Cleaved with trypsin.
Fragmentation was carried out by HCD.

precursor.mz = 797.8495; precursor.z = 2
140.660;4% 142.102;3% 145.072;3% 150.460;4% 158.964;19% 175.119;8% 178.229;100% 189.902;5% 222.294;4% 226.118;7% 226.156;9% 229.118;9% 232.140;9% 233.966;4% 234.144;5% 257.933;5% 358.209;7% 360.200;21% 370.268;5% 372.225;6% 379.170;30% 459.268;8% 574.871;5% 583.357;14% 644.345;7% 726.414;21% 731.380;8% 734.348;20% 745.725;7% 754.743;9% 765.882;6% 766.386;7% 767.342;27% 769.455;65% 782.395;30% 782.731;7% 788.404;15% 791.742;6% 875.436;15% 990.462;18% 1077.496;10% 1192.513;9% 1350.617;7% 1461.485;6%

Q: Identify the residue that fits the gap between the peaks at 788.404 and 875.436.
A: The separation is 87.032, consistent with serine (S) at residue mass 87.032.

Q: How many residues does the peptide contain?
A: 16 amino acid residues.

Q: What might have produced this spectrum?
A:
#1 LDSSDSDSGSGQVQGR (99%)

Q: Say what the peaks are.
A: y3 at 360.200; y10 at 990.462; y8 at 788.404; y9 at 875.436; y11 at 1077.496; b2 at 229.118; y12 at 1192.513; y2 at 232.140; y4 at 459.268; y1 at 175.119; y7 at 731.380; y6 at 644.345

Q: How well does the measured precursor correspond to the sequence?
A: With a calculated m/z of 797.8506, the error comes to -1.4 ppm.